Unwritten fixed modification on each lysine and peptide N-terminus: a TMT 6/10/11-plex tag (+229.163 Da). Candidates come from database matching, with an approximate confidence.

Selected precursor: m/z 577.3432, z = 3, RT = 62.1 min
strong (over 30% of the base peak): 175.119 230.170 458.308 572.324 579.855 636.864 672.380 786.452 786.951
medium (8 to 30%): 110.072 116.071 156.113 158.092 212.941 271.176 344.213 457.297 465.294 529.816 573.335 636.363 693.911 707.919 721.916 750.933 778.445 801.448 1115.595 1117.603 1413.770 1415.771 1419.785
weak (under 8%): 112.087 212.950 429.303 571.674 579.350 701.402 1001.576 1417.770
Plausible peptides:
1. NIDKEVDAVLR	confident
Formula: C70[13C]8H134N18[15N]2O23
Mass error: -3.6 ppm
Intensity explained: 63%
Bonds covered: 9 of 10
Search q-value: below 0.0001
Observed mass: 1729.008 Da
Order taken from the database: A8-V9
Ion assignments: Imm-R-NH3 at 112.087 | y1-NH3 at 158.092 | y1 at 175.119 | intact tag at 230.170 | y2-NH3 at 271.176 | b1 at 344.213 | a2 at 429.303 | b2 at 457.297 | y4 at 458.308 | b4++ at 465.294 | b5++ at 529.816 | p-NH3+++ at 571.674 | b3 at 572.324 | y5 at 573.335 | b6++ at 579.350 | y8++ at 579.855 | b7++ at 636.864 | y10++ at 693.911 | internal-DKEV at 701.402 | b9++ at 721.916 | y7 at 801.448

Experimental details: Biological source: Equus caballus. Cleavage enzyme: trypsin. The instrument used was Q Exactive HF.